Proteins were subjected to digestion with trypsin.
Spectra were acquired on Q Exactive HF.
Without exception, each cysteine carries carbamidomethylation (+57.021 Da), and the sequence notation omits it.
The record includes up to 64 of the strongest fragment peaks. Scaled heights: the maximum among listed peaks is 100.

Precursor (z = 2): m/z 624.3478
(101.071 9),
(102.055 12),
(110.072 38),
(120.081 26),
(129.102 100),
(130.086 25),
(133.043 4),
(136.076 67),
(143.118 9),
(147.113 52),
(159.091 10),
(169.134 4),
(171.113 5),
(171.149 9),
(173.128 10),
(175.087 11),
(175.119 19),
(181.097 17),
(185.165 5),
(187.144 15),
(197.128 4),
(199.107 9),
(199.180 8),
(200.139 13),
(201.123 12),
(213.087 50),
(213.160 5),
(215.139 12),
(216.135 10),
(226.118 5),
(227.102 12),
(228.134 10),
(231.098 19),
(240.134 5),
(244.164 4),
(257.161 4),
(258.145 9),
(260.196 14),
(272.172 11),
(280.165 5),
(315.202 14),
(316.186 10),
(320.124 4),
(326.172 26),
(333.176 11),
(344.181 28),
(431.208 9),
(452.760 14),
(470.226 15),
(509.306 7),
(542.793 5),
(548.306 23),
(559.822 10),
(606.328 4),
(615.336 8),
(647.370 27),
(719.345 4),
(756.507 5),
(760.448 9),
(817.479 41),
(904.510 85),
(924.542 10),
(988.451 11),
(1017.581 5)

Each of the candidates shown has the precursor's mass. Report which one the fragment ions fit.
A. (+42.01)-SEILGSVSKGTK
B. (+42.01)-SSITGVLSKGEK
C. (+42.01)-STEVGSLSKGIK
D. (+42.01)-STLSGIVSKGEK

(+42.01)-STLSGIVSKGEK, labeled D.

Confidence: 99%
Peaks accounted for:
| m/z | ion |
|---|---|
| 129.102 | y1-H2O |
| 904.510 | y9 |
| 147.113 | y1 |
| 213.087 | b2-H2O |
| 817.479 | y8 |
| 344.181 | b3 |
| 647.370 | y6 |
| 326.172 | b3-H2O |
| 130.086 | y1-NH3 |
| 548.306 | y5 |
| 231.098 | b2 |
| 187.144 | int(TL-CO) |
| 470.226 | b5-H2O |
| 452.760 | y9^2 |
| 315.202 | int(VSK) |
| 215.139 | int(TL) |
| 201.123 | int(LS) |
| 102.055 | a1 |
| 333.176 | y3 |
| 559.822 | y11^2 |
| 173.128 | int(LS-CO) |
| 316.186 | a3 |
| 216.135 | int(SK) |
| 143.118 | int(GI-CO) |
| 258.145 | y2-H2O |
| 431.208 | b4 |
| 760.448 | y7 |
| 615.336 | precursor-H2O^2 |
| 509.306 | y10^2 |
| 213.160 | int(IV) |
| 185.165 | int(IV-CO) |
| 171.113 | int(GI) |
| 1017.581 | y10 |
| 197.128 | int(TL-H2O) |